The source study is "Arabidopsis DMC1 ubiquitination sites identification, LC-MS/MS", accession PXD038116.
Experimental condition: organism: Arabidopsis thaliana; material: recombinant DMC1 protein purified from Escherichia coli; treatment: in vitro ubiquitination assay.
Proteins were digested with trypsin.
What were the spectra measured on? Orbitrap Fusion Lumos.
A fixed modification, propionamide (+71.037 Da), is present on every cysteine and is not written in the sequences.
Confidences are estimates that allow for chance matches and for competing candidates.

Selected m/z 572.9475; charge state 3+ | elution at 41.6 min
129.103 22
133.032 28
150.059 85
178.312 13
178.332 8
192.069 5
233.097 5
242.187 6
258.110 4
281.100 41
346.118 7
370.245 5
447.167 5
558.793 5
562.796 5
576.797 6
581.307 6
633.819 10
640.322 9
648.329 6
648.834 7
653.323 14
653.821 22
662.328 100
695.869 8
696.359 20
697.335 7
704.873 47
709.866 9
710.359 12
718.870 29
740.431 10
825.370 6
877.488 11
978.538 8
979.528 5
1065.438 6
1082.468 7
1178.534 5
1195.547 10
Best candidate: KLQEAGIHTCNGLMM
Confidence in the match: 99%
Not ruled out: none in contention
PTMs: only the fixed ones
Calculated mass: 1715.8157 Da
Explained intensity: 61%
Bond coverage: 10 of 14
Neutral mass: 1715.821 Da
Order not shown by the fragments: K1-L2, E4-I7
Peaks accounted for: y1+ = 150.059, b2+ = 242.187, int. QE = 258.110, y2+ = 281.100, int. CNG = 346.118, b3+ = 370.245, int. TCNG = 447.167, b10++ = 576.797, b11++ = 633.819, b12-H2O++ = 653.323, b12-NH3++ = 653.821, b12++ = 662.328, b13-H2O++ = 709.866, b13-NH3++ = 710.359, b13++ = 718.870, b7+ = 740.431, b8+ = 877.488, b9+ = 978.538